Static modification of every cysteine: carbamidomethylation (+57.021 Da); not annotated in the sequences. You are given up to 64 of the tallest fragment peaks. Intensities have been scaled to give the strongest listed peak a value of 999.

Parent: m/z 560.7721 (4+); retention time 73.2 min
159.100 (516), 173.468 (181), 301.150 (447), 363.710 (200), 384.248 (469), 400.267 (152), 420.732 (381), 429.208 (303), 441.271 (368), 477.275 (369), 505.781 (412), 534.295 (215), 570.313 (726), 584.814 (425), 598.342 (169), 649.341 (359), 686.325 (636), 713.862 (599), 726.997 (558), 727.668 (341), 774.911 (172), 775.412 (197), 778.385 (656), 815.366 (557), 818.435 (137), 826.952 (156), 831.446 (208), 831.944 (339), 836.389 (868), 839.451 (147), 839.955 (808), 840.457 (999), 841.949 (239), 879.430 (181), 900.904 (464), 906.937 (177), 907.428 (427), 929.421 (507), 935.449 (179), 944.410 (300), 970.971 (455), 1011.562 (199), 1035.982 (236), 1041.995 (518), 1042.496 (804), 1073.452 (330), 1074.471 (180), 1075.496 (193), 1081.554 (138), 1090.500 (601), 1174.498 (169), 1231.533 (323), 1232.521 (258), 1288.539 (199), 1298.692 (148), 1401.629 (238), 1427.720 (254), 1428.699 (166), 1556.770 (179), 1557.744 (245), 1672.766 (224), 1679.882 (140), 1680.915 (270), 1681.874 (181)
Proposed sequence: GPEAGAWEEETGGLNREGKPR
Reliability: 99%
Mods: none; Chemical formula: C94H146N30O34; Intensity explained: 67%; Backbone bonds with an ion: 16 of 20; Source protein: Ras and Rab interactor 1 (Rin1, Q921Q7); Position in protein: 712-732; Taxon: Mus musculus; Precursor neutral mass: 2239.059 Da; Residues the ladder does not order: G1-E3, A6-W7, K19-P20
Explained peaks: 159.10 is z1 | 301.15 is c3 | 363.71 is z6 2+ | 384.25 is z3 | 400.27 is y3 | 420.73 is z7 2+ | 429.21 is c5 | 441.27 is z4 | 477.28 is z8 2+ | 505.78 is z9 2+ | 534.30 is z10 2+ | 570.31 is z5 | 584.81 is z11 2+ | 649.34 is z12 2+ | 686.33 is c7 | 713.86 is z13 2+ | 778.39 is z14 2+ | 815.37 is c8 | 836.39 is c16 2+ | 840.46 is z7 | 900.90 is c17 2+ | 906.94 is z16 2+ | 929.42 is c18 2+ | 935.45 is z17 2+ | 944.41 is c9 | 970.97 is z18 2+ | 1011.56 is z9+H | 1042.00 is c20 2+ | 1042.50 is c20 2+ M+1 | 1073.45 is c10 | 1174.50 is c11 | 1231.53 is c12 | 1288.54 is c13 | 1401.63 is c14 | 1427.72 is z13+H | 1556.77 is z14+H

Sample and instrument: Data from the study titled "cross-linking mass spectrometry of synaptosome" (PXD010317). Species sampled: Mus musculus. The sample: run type: fraction series; strain: C57BL/6; material: hippocampus; extract: synaptosome fraction; treatment: DSSO cross-linking; fraction: SCX fraction 19. Digest: trypsin. Instrument: LTQ Orbitrap Elite, ETD.